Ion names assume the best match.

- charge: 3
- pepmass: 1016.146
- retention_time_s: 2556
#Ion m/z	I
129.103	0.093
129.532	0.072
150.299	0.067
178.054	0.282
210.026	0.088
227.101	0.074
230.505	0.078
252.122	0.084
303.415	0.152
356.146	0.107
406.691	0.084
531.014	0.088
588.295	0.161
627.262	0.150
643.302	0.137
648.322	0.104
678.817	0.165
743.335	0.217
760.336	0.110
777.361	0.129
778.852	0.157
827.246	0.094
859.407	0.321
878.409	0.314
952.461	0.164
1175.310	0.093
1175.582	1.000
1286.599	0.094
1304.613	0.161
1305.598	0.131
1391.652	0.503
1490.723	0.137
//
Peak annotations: 648.322 y6 | 777.361 y7 +E | 878.409 y8 +T | 1175.582 y11 +PTV | 588.295 y11²⁺ | 1304.613 y12 +E | 1391.652 y13 +S | 1490.723 y14 +V | 760.336 b7 | 859.407 b8 +V | 643.302 b12²⁺ | 678.817 b13²⁺ +A | 743.335 b14²⁺ +E | 778.852 b15²⁺ +A | 129.103 y1-H2O | 1286.599 y12-H2O | 227.101 PE internal | 356.146 PEE internal | 627.262 PEEAAE internal
Sequence: TNGETEKVPEEAAEAVSEPTVTETAEEAK - 90%
PTMs: none
Chemical formula: C126H204N32O55
Calculated mass: 3045.4150 Da
Explained intensity: 74%
Backbone bonds with an ion: 12 of 28
Observed mass: 3045.416 Da
Stretches of unproven order: T1-K7, P9-A12, P19-V21, T24-K29

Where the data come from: Protease used: trypsin. Acquisition details: instrument Q Exactive, fragmentation HCD.